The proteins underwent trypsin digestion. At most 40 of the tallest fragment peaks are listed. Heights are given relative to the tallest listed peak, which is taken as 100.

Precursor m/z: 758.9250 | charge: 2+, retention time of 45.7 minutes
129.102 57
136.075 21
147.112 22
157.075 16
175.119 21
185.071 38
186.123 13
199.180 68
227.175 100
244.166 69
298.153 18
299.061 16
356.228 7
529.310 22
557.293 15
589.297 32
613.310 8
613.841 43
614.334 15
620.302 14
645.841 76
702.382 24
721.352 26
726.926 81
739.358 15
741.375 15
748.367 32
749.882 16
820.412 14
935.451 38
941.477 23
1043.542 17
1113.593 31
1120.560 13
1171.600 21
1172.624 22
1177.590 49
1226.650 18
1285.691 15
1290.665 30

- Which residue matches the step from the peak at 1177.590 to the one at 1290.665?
  The match is leucine or isoleucine (L/I): gap 113.075, residue mass 113.084.

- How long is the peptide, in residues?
  It contains 14 residues.

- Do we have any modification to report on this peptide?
  Yes, the peptide has oxidation on M11.

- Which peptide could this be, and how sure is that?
  * ILIGGKDVTTM(ox)QPK (confident)

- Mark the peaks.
  m/z 147.112: y1
m/z 244.166: y2
m/z 620.302: y5
m/z 721.352: y6
m/z 820.412: y7
m/z 935.451: y8
m/z 1120.560: y10
m/z 1177.590: y11
m/z 589.297: y11++
m/z 1290.665: y12
m/z 645.841: y12++
m/z 702.382: y13++
m/z 227.175: b2
m/z 129.102: y1-H2O
m/z 1113.593: y11-CH4SO
m/z 613.841: y12-CH4SO++
m/z 199.180: a2
m/z 726.926: p-CH4SO++
m/z 186.123: int(GK)
m/z 356.228: int(IGGK)

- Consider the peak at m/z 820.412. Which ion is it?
  The ion at m/z 820.412 is y7, corresponding to the last 7 residues (VTTMQPK), charge 1+.

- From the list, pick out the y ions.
  y1, y2, y5, y6, y7, y8, y10, y11, y12 and y13.

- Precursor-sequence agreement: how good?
  Computed m/z 758.9238, giving +1.6 ppm error.

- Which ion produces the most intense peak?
  m/z: 227.175 | Ion: b2 | Description: the first 2 residues (IL), charge 1+